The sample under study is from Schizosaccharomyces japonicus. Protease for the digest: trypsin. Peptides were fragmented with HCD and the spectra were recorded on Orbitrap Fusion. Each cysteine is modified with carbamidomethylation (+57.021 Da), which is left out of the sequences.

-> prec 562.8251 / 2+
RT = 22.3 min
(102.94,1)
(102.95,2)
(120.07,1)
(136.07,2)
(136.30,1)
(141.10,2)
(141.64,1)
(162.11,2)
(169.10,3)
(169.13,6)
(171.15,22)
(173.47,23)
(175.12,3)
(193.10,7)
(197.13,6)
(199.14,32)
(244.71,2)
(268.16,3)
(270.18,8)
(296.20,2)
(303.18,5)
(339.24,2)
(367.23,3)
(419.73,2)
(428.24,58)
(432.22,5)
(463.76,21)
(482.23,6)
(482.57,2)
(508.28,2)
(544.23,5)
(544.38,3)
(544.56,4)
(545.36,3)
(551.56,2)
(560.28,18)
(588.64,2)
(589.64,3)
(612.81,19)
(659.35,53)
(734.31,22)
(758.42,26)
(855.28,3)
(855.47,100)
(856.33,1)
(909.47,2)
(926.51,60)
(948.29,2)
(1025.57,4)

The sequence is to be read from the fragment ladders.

Precursor: m/z 562.8251; charge: 2+; neutral mass: 1123.636 Da.

y series from the C-terminal end, starting value H2O + H+ (19.018):
y1 175.12: +156.10 = R
y2 303.18: +128.06 = Q
y3 432.22: +129.04 = E
y4 560.28: +128.06 = Q
y5 659.35: +99.07 = V
y6 758.42: +99.07 = V
y7 855.47: +97.05 = P
y8 926.51: +71.04 = A
y9 1025.57: +99.06 = V
How far from the last y ion to MH+? 99.07 = V

b series | from N-terminus | start H+ (1.007):
b2 199.14: +198.13 = perhaps V + V
b3 270.18: +71.04 = A
b4 367.23: +97.05 = P

The matching sequence is VVAPVVQEQR, which has a calculated mass of 1123.635 Da.

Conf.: high
Fragment assignments:
855.47  y7
926.51  y8
428.24  y7++
659.35  y5
199.14  b2
758.42  y6
171.15  a2
463.76  y8++
560.28  y4
270.18  b3
197.13  internal PV
169.13  internal PV-CO
303.18  y2
432.22  y3
1025.57  y9
169.10  internal AP
367.23  b4
268.16  internal VAP
175.12  y1
141.10  internal AP-CO
339.24  a4
909.47  y8-NH3
419.73  y7-NH3++
296.20  internal PVV